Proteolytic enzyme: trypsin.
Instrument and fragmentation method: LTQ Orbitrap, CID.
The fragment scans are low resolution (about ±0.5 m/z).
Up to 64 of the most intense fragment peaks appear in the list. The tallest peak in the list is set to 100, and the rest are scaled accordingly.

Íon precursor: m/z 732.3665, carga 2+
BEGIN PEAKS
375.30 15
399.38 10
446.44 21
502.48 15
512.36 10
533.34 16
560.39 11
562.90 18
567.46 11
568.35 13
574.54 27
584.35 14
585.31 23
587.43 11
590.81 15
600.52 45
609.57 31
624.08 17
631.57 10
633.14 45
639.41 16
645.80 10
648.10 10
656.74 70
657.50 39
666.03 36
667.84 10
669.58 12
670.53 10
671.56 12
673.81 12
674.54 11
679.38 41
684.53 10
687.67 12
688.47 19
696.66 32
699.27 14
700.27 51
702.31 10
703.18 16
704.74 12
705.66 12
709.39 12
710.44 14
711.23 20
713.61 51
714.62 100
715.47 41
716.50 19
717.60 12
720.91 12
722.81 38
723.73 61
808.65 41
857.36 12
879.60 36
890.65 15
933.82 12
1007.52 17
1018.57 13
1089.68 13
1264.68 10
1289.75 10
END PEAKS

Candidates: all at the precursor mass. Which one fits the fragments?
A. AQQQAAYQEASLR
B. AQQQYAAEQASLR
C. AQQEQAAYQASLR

C (AQQEQAAYQASLR).

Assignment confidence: 0.99
Peak assignments: 375.30 y3; 446.44 y4; 574.54 y5; 808.65 y7; 879.60 y8; 1007.52 y9; 1264.68 y11; 633.14 y11^2; 585.31 b5; 890.65 b8; 1018.57 b9; 1089.68 b10; 1289.75 b12; 567.46 b5-H2O; 568.35 b5-NH3; 639.41 b6-NH3; 709.39 b7-H2O; 710.44 b7-NH3; 723.73 p-H2O^2